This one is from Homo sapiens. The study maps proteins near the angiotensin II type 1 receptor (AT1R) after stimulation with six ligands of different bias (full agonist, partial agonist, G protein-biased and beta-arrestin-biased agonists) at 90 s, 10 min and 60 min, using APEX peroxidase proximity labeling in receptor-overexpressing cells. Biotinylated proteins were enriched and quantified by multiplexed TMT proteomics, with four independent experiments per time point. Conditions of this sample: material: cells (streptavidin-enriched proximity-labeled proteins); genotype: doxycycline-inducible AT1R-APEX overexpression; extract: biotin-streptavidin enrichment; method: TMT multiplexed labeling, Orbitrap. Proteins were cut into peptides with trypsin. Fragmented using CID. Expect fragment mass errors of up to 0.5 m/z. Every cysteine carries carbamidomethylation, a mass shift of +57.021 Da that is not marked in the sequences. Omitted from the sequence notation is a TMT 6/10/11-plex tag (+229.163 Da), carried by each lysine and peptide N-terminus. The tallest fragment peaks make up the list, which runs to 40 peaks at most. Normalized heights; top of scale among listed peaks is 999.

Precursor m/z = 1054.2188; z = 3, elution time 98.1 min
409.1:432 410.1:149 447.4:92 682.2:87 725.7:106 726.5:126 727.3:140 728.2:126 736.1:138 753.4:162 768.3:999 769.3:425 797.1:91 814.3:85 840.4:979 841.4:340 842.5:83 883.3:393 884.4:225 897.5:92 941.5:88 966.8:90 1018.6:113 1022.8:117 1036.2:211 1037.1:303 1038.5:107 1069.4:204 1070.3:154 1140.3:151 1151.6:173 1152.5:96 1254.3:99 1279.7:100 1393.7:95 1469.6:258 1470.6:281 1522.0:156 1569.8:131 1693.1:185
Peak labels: 409.1: y3, 768.3: y6, 883.3: y7, 1069.4: y8, 1140.3: y9, 1469.6: y12, 941.5: y17²⁺, 727.3: b5, 840.4: b6, 1038.5: b8, 1151.6: b9, 1279.7: b10, 1393.7: b11, 797.1: b14²⁺, 897.5: b16²⁺, 410.1: y3+i, 769.3: y6+i, 841.4: b6+i, 1070.3: y8+i, 1152.5: b9+i, 1470.6: y12+i
Assignment: LPDTALPTLQNGAAVTDLAWDPFDPHR
Match confidence: 0.99
Mods: only the fixed ones
Molecular formula: C140[13C]4H219N36[15N]O43
Precursor error: +4.9 ppm
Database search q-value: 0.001
Measured neutral mass: 3159.635 Da
Residues the ladder does not order: L1-A5, P7-T8, G12-A14, D17-L18, P22-D24, P25-R27